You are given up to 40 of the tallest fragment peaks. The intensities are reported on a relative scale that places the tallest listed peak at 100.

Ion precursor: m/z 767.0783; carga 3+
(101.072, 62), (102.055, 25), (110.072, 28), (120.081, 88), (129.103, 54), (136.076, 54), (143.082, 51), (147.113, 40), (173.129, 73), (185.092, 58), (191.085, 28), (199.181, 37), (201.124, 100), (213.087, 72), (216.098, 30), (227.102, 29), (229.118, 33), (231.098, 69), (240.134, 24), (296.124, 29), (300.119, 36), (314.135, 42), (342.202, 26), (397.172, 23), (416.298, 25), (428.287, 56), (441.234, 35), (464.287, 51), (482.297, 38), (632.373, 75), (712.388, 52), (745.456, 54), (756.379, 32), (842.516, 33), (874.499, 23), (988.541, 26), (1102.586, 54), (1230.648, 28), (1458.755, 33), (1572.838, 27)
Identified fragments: b2 at 201.124 | y5 at 632.373 | a2 at 173.129 | Imm-Q at 101.072 | y9 at 1102.586 | y1-H2O at 129.103 | y6 at 745.456 | internal-PDT at 314.135 | y1 at 147.113 | internal-SPD at 300.119 | y12 at 1458.755 | internal-PDT-H2O at 296.124 | y10 at 1230.648 | internal-LLD at 342.202 | y8 at 988.541 | Imm-E at 102.055 | y3 at 416.298 | y7 at 874.499
Proposed peptide: ISPDTTLLDLQNNEISELRK
Certainty: 99%
Modifications: none; Chemical formula: C98H167N27O36; Calculated monoisotopic mass: 2298.2067 Da; Precursor error: +2.8 ppm; Matched intensity: 46%; From protein: Biglycan (BGN, O46403); Residues: 92-111; Termini: one end was not made by the enzyme; Residues whose order the peaks leave open: I1-S2, P3-L8, D9-L10, S16-E17, L18-R19

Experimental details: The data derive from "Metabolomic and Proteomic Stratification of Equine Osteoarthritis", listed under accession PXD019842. The sample under study is from Equus caballus. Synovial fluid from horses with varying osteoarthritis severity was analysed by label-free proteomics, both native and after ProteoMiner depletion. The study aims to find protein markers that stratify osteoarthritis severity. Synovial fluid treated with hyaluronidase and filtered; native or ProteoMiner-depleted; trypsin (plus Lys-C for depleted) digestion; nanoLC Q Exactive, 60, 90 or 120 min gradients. Conditions of this sample: material: synovial fluid; extract: ProteoMiner depleted. Digest: trypsin. Source instrument: Q Exactive.